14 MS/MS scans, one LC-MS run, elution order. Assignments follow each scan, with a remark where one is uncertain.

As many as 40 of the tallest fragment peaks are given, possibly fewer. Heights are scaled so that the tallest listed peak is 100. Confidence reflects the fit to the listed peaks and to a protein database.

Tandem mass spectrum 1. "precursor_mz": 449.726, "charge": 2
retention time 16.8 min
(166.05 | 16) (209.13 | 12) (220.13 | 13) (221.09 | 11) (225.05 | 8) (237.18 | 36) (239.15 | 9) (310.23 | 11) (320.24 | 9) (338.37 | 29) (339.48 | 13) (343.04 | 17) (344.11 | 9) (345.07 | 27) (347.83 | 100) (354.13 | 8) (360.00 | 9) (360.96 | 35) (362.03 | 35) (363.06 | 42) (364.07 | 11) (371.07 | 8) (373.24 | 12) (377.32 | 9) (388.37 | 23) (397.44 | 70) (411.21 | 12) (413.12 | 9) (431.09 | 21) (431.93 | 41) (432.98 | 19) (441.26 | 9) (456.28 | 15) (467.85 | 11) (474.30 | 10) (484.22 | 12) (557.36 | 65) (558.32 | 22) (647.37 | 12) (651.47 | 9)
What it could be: unassigned
Neutral mass: 897.437 Da

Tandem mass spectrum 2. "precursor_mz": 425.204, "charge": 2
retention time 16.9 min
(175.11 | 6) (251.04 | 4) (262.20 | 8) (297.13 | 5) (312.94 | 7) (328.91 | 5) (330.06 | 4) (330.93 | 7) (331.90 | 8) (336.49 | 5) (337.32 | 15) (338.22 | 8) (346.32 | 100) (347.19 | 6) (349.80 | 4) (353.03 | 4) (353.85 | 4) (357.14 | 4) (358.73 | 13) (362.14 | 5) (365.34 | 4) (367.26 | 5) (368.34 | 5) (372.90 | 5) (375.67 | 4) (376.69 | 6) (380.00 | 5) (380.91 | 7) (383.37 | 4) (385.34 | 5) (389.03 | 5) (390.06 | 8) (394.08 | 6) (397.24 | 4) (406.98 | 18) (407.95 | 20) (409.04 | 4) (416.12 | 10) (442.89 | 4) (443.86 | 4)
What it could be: no confident match
Neutral mass: 848.393 Da

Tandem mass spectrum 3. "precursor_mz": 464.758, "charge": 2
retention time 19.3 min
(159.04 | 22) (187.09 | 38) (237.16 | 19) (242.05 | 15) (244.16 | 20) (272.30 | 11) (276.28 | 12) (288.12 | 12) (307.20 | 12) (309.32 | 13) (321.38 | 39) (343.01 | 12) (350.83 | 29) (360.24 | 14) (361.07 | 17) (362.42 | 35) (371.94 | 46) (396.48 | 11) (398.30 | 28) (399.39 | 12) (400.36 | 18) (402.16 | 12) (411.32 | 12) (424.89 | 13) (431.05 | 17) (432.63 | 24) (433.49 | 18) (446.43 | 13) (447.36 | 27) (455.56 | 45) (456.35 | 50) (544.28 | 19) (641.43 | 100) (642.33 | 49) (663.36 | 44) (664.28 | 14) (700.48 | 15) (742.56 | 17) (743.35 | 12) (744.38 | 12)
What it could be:
- DATPAKTPK [60%]
Neutral mass: 927.501 Da
Fragment annotation:
159.04: a2
187.09: b2
237.16: y4++
244.16: y2
288.12: b3
321.38: y6++
371.94: y7++
455.56: precursor-H2O++
544.28: y5
641.43: y6
642.33: y6 iso1
742.56: y7

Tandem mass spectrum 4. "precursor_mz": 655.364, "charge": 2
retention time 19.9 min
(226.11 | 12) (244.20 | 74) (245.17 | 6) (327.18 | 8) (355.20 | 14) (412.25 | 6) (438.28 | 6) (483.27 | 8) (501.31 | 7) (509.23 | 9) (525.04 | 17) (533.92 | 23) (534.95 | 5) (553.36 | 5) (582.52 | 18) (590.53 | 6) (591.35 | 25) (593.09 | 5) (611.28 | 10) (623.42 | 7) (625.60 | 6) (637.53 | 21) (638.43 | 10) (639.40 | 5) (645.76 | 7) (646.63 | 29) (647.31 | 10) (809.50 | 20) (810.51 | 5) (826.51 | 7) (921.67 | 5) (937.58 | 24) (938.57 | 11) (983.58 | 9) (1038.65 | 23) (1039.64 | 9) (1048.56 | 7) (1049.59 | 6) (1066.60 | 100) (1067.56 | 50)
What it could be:
- VARPQAGEKEPK [90%]
PTMs: none
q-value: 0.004
Neutral mass: 1308.713 Da
Fragment annotation:
226.11: y2-H2O
244.20: y2
327.18: b3
355.20: y3-H2O
501.31: y4
533.92: b10++
582.52: b11++
623.42: b6
646.63: precursor-H2O++
809.50: b8
810.51: b8 iso1
937.58: b9
938.57: b9 iso1
983.58: y9
1038.65: a10
1048.56: b10-H2O
1066.60: b10
1067.56: b10 iso1

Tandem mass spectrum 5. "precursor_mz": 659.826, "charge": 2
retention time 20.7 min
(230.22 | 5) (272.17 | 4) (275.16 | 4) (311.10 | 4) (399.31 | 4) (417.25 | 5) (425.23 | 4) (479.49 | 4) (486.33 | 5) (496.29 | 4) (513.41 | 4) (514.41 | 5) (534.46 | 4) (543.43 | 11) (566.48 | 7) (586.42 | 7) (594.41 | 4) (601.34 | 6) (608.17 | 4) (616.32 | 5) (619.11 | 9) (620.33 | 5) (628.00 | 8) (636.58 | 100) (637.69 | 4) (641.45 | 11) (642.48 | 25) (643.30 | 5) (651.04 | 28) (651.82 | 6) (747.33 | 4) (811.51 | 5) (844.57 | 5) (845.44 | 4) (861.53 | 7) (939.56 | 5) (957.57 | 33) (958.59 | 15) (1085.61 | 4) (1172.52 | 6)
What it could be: none found
Neutral mass: 1317.637 Da

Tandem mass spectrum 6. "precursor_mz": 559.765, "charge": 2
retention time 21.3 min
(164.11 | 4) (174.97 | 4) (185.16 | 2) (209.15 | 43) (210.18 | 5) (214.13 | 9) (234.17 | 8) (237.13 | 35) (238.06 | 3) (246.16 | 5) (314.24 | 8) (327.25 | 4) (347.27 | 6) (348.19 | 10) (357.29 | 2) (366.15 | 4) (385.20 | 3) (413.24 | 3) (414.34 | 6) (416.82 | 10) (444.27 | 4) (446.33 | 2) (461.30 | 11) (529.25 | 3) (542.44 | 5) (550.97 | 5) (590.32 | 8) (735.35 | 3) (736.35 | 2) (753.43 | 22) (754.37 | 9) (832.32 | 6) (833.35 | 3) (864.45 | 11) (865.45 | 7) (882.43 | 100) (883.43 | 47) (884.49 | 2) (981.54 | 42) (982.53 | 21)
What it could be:
- HVSDFSAAER [55%]
Neutral mass: 1117.515 Da
Fragment annotation:
174.97: y1
209.15: a2
237.13: b2
357.29: y3-H2O
446.33: y4
550.97: precursor-H2O++
864.45: y8-H2O
882.43: y8
883.43: y8 iso1
981.54: y9
982.53: y9 iso1

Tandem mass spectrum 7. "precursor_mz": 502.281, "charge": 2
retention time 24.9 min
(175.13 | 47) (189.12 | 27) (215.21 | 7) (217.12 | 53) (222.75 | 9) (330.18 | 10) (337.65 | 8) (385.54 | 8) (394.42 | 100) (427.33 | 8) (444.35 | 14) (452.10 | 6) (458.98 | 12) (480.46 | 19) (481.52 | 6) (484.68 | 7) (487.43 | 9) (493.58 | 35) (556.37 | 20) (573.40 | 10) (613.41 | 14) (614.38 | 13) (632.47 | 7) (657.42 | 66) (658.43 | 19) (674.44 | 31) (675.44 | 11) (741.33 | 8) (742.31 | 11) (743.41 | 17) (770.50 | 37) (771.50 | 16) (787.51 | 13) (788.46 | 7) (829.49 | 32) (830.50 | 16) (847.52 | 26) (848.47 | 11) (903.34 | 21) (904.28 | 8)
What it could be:
- SEITELRR [95%]
PTMs: none
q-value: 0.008
Neutral mass: 1002.547 Da
Fragment annotation:
175.13: y1
189.12: a2
217.12: b2
330.18: b3
337.65: y5++
394.42: y6++
427.33: y3-NH3
444.35: y3
458.98: y7++
493.58: precursor-H2O++
556.37: y4-NH3
573.40: y4
657.42: y5-NH3
658.43: y5-NH3 iso1
674.44: y5
675.44: y5 iso1
770.50: y6-NH3
771.50: y6-NH3 iso1
787.51: y6
788.46: y6 iso1
829.49: b7
830.50: b7 iso1

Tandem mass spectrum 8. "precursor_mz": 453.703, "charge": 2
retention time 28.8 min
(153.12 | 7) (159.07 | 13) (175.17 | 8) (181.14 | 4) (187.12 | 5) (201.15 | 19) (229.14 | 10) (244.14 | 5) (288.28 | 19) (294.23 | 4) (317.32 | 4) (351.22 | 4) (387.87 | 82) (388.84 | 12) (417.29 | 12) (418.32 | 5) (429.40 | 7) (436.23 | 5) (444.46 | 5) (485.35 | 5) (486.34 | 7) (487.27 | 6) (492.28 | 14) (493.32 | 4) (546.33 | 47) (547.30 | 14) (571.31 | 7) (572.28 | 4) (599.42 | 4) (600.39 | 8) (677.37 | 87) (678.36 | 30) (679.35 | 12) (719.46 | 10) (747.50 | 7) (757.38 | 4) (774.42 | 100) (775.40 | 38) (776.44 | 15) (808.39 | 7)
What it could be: no peptide assigned
Neutral mass: 905.391 Da

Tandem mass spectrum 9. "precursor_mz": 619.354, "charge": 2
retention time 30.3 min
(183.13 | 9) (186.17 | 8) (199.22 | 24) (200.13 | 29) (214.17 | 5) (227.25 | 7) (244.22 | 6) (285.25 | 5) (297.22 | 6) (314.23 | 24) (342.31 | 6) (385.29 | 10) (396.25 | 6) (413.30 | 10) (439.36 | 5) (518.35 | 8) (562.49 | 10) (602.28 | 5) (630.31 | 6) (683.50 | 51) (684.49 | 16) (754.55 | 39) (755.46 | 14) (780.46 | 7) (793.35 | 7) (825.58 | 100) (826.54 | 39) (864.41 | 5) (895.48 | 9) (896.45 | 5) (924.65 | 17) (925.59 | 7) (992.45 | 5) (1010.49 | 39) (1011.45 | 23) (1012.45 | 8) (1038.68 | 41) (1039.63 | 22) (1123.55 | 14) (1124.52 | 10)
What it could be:
- AQNVAAPINAIR [90%]
PTMs: none
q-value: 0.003
Neutral mass: 1236.693 Da
Fragment annotation:
183.13: b2-NH3
200.13: b2
297.22: b3-NH3
314.23: b3
385.29: a4
396.25: b4-NH3
413.30: b4
683.50: y6
684.49: y6 iso1
754.55: y7
755.46: y7 iso1
825.58: y8
826.54: y8 iso1
924.65: y9
925.59: y9 iso1
1038.68: y10
1039.63: y10 iso1

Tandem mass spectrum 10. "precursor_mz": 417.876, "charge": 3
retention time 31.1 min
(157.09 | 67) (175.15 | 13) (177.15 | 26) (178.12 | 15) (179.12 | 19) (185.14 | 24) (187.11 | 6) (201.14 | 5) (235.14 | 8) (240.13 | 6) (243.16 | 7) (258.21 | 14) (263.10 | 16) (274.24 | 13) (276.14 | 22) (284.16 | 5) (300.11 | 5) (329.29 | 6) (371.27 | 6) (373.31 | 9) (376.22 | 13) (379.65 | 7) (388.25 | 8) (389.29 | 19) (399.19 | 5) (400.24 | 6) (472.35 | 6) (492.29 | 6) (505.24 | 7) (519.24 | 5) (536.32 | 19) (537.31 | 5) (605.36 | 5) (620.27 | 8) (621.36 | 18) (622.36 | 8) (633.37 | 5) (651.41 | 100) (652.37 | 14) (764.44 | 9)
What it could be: unidentified
Neutral mass: 1250.606 Da

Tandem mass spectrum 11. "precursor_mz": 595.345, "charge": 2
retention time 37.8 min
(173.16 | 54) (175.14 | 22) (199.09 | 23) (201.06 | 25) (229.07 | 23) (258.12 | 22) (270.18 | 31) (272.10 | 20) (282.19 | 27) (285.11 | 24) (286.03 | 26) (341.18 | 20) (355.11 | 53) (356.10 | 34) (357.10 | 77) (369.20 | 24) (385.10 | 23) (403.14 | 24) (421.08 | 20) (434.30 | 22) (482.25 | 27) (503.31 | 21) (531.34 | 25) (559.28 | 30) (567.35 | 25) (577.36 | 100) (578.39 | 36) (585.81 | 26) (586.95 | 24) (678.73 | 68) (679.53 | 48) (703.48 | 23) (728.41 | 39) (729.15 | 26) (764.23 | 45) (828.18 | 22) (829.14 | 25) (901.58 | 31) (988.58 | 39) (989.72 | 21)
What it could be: no confident match
Neutral mass: 1188.675 Da

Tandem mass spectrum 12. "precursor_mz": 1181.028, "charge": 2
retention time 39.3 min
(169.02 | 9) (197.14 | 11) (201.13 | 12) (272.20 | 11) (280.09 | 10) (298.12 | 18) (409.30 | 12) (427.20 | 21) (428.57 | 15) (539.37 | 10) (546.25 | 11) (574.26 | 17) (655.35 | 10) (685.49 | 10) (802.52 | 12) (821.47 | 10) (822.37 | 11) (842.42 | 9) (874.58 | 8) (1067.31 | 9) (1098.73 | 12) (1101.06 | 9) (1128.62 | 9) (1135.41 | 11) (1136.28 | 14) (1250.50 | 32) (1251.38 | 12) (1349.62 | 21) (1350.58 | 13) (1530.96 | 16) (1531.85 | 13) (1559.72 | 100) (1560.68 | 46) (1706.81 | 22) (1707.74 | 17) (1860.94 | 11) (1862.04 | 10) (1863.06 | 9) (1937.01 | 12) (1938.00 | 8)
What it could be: not identified
Neutral mass: 2360.041 Da

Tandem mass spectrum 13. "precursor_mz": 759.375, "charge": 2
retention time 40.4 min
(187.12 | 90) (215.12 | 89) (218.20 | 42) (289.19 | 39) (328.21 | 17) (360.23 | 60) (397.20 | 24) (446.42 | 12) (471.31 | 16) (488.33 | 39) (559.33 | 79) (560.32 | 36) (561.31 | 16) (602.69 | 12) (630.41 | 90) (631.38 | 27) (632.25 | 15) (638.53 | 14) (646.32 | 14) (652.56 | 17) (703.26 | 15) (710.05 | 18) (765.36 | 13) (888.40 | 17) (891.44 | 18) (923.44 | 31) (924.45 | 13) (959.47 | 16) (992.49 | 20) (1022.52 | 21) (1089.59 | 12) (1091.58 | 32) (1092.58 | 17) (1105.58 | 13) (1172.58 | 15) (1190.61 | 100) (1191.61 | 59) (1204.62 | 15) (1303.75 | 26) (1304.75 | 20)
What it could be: no reliable match
Neutral mass: 1516.735 Da

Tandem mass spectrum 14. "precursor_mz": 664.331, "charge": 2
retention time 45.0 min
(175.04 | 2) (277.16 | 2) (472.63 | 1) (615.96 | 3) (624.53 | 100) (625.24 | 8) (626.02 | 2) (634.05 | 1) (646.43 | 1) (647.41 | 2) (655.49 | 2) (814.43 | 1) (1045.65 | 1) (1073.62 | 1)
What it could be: no confident match
Neutral mass: 1326.647 Da

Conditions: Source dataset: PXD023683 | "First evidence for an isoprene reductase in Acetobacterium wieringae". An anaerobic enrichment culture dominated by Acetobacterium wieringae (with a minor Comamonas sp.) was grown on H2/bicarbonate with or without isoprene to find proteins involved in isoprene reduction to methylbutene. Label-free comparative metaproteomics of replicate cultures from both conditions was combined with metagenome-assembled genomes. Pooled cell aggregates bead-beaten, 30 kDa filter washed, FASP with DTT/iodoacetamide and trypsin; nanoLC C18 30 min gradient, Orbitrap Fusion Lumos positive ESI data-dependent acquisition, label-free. Sample details: organism: enrichment culture (Acetobacterium wieringae and Comamonas sp.); material: cells; medium: H2/bicarbonate minimal medium; treatment: no isoprene; time: 10 days. For digestion, trypsin was used. MS instrument: Orbitrap Fusion Lumos | fragmentation: HCD. The fragment scans are low resolution (about ±0.5 m/z).